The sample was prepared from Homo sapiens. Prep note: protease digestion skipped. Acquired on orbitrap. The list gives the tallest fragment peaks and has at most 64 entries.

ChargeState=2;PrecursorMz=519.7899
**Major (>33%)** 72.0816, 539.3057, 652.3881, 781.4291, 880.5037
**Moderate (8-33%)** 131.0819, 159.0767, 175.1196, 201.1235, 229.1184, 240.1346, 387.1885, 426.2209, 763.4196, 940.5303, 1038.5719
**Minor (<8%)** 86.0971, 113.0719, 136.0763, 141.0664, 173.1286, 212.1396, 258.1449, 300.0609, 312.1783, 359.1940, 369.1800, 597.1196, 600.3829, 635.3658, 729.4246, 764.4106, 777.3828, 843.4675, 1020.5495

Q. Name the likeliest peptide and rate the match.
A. GTVEILNHR
Posterior probability: 99%
Not ruled out: none in contention

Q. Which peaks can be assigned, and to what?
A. 72.0816 [imm. V] | 86.0971 [imm. L/I] | 131.0819 [a2] | 141.0664 [b2-H2O] | 159.0767 [b2] | 173.1286 [TV-CO internal] | 175.1196 [y1] | 201.1235 [TV internal] | 229.1184 [VE internal] | 240.1346 [b3-H2O] | 258.1449 [b3] | 312.1783 [y2] | 359.1940 [a4] | 369.1800 [b4-H2O] | 387.1885 [b4] | 426.2209 [y3] | 539.3057 [y4] | 635.3658 [y5-NH3] | 652.3881 [y5] | 763.4196 [y6-H2O] | 764.4106 [y6-NH3] | 781.4291 [y6] | 880.5037 [y7] | 1038.5719 [p]

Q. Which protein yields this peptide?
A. Oxysterol-binding protein-related protein 2 (OSBPL2, Q9H1P3), residues 253 to 261.

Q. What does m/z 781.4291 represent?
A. The peak at m/z 781.4291 comes from y6, that is, the last 6 residues (EILNHR), charge 1+.

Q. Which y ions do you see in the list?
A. y1, y2, y3, y4, y5, y6 and y7.